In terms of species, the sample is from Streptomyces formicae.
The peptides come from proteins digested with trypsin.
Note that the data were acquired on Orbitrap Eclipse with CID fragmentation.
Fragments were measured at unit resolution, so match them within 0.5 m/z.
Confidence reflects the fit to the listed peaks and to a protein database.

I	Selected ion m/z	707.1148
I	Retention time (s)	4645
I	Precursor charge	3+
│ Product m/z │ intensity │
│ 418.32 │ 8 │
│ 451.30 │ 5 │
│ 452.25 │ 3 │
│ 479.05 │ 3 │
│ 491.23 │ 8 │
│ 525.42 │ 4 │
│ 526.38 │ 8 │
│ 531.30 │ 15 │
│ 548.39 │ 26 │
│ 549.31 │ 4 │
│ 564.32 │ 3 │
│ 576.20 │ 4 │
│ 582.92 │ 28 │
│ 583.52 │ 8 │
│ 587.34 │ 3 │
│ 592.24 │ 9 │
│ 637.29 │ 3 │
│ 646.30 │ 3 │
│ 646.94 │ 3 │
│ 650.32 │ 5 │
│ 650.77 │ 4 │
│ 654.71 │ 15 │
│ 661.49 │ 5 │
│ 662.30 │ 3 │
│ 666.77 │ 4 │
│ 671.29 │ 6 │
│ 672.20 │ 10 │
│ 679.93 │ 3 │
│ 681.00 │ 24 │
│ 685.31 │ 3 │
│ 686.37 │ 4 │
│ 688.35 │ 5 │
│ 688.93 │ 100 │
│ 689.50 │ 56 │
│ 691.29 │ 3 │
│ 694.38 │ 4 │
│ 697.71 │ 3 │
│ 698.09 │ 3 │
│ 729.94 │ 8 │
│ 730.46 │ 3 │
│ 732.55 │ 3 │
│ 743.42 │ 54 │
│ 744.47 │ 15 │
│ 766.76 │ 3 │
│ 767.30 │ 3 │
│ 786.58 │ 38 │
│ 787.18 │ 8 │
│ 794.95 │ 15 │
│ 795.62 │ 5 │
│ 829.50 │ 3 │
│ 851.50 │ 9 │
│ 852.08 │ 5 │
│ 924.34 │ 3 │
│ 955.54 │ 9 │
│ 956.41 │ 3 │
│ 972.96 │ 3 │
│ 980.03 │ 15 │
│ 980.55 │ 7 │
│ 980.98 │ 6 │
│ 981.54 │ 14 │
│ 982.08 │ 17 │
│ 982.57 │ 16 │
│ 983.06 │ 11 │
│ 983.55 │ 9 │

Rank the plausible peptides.
[TMTpro]-LLPDPDK[TMTpro]ALPK[TMTpro]
Probability: 0.99
Lower-ranked matches: nothing close

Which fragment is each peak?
{"451.30": "y1", "548.39": "y2", "661.49": "y3", "732.55": "y4", "582.92": "y5++", "688.93": "y7++", "794.95": "y9++", "851.50": "y10++", "418.32": "b1", "743.42": "b4", "955.54": "b6", "694.38": "b7++", "729.94": "b8++", "786.58": "b9++", "531.30": "b2 or y2-NH3", "549.31": "y2 M+1", "662.30": "y3 M+1", "744.47": "b4 M+1", "956.41": "b6 M+1"}

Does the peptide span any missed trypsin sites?
The chain stayed uncut after K7, which makes 1.

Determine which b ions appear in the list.
b1, b4, b6, b7, b8 and b9.

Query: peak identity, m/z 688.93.
You are looking at y7++ at m/z 688.93, which corresponds to the last 7 residues (PDKALPK), charge 2+.

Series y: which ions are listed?
y1, y2, y3, y4, y5, y7, y9 and y10.